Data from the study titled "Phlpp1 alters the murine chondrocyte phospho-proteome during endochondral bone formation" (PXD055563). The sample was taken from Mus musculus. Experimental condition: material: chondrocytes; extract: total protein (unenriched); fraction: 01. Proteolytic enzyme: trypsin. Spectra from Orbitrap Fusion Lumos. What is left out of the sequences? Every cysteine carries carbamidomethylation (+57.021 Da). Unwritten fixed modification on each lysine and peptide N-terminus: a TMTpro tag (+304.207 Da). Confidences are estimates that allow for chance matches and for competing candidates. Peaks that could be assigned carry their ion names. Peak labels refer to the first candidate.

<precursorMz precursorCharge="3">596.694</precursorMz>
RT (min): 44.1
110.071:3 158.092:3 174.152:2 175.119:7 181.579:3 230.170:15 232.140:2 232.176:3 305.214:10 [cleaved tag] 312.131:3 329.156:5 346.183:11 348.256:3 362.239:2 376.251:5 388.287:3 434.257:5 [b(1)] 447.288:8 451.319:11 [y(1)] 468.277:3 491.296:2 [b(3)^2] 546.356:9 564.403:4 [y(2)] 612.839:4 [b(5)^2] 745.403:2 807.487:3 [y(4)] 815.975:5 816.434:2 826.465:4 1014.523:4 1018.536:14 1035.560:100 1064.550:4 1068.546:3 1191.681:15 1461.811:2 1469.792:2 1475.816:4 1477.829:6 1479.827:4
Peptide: EKDNEIK 0.90
Modifications: only the fixed ones
Monoisotopic mass: 1787.0610 Da
Share of listed intensity explained: 13%
Bonds covered: 4 of 6
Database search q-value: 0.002
Precursor neutral mass: 1787.060 Da